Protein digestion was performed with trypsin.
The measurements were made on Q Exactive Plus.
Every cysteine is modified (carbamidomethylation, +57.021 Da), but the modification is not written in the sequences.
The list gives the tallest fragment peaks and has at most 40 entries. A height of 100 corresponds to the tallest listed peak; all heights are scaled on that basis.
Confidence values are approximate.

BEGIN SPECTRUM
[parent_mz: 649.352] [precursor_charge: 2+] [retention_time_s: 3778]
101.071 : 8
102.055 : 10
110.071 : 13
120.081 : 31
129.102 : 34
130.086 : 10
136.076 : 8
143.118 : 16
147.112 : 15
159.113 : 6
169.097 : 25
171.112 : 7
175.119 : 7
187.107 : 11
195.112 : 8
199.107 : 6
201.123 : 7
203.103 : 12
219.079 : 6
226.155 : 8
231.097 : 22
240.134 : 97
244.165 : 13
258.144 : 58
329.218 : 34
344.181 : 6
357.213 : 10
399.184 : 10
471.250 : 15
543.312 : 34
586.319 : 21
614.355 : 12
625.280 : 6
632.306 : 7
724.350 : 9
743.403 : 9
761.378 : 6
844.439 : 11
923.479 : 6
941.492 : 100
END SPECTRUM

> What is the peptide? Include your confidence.
VSAVPTEAPEVAK (0.99)

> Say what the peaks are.
- y9, 941.492
- b3-H2O, 240.134
- b3, 258.144
- y5, 543.312
- a4, 329.218
- y1-H2O, 129.102
- b2-H2O, 169.097
- int(TE), 231.097
- int(AV-CO), 143.118
- y9^2, 471.250
- y1, 147.112
- int(TE-CO), 203.103
- y6, 614.355
- y8, 844.439
- b2, 187.107
- imm E, 102.055
- int(PTEA), 399.184
- y1-NH3, 130.086
- b4, 357.213
- y2-NH3, 201.123
- int(AV), 171.112
- int(PT), 199.107
- int(PTEAPE), 625.280
- a2, 159.113
- y9-H2O, 923.479

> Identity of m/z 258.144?
m/z 258.144 is b3: the first 3 residues (VSA), charge 1+.

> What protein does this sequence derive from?
Protein unc-13 homolog A (Unc13a, Q4KUS2), residues 397 to 409.